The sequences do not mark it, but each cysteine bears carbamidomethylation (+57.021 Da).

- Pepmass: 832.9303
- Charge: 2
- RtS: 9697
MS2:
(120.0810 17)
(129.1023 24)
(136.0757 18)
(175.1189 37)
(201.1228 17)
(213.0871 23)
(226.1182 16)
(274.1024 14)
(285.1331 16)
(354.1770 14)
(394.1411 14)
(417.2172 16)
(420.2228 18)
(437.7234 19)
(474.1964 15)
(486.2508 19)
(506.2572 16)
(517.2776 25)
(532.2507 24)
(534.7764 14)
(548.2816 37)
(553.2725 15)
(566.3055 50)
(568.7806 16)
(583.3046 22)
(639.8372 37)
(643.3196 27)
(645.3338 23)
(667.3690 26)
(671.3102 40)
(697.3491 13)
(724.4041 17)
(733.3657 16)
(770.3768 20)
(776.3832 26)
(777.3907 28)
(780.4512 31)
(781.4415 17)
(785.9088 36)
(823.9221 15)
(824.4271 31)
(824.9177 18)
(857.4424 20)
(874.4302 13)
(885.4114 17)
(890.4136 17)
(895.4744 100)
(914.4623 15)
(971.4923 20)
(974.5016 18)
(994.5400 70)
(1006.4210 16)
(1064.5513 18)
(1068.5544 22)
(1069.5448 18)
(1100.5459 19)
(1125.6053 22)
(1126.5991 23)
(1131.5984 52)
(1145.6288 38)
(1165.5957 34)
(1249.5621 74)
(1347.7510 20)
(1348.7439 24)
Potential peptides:
* ISADFHVDLNHAAVR	confident
PTMs: none
Chemical formula: C73H113N23O22
Error: +1.8 ppm
Explained intensity: 38%
Source protein: Dedicator of cytokinesis protein 10 (DOCK10, Q96BY6)
Protein's organism: Homo sapiens
Precursor neutral mass: 1663.846 Da
Order not fixed by the main ion series: N10-V14
Peak labels: 120.0810: imm F; 175.1189: y1; 201.1228: b2; 274.1024: int(SAD); 566.3055: y10(2+); 639.8372: y11(2+); 643.3196: a6; 667.3690: y6; 671.3102: b6; 697.3491: y12(2+); 770.3768: b7; 776.3832: y14(2+); 780.4512: y7; 823.9221: precursor-H2O(2+); 885.4114: b8; 895.4744: y8; 994.5400: y9; 1131.5984: y10

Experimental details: The sample comes from Homo sapiens. Sample conditions: material: peripheral blood mononuclear cell nuclear extract; treatment: none (nuclear proteome); extract: nuclear extract, FASP digest; method: label-free, SAX fractionation; fraction: SAX pH 11. The sample was digested using trypsin. The data were collected using HCD fragmentation.